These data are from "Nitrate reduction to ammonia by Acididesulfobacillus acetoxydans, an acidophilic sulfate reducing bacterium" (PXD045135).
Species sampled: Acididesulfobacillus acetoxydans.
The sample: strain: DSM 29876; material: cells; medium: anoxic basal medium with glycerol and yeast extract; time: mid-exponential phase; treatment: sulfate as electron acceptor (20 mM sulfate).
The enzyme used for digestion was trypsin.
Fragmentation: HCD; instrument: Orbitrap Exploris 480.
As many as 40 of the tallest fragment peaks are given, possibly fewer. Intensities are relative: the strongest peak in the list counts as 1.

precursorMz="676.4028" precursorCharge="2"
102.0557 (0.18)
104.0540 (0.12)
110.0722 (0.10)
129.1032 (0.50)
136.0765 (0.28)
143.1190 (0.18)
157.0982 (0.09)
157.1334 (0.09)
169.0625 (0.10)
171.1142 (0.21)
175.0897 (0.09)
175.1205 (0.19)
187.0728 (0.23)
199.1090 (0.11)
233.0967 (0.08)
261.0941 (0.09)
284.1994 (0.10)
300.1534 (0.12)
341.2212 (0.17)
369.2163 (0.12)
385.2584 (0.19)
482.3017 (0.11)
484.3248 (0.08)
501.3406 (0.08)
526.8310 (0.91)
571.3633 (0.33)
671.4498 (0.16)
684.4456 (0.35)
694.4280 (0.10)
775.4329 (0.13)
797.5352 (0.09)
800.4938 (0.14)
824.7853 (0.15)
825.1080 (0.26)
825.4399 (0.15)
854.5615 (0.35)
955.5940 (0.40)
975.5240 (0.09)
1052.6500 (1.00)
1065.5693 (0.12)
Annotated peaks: 102.0557 a(1); 143.1190 internal GI-CO; 169.0625 b(2)-H2O; 171.1142 internal GI; 175.1205 y(1); 187.0728 b(2); 199.1090 internal PT; 284.1994 internal GLL; 300.1534 b(3); 369.2163 internal GIPT; 385.2584 y(3); 482.3017 internal PTGLL; 484.3248 y(4); 526.8310 y(10)++; 571.3633 y(5); 684.4456 y(6); 797.5352 y(7); 854.5615 y(8); 955.5940 y(9); 1052.6500 y(10)
Leading candidate: EGIPTGLLSVPLR [99%]
Modified residues: none | Formula: C61H106N16O18 | Theoretical neutral mass: 1350.7871 Da | Precursor error: +2.9 ppm | Intensity explained: 64% | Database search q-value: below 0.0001 | From protein: Peptidase M42, domain 2 (DEACI_2551, A0A8S0WZA5) | Species: Acididesulfobacillus acetoxydans | Neutral mass: 1350.791 Da
Probable co-eluting peptide: KPLLGNAAEGNYEAVVALAK (3+), giving 501.3406 y(5); 671.4498 y(7); 694.4280 b(7); 800.4938 y(8)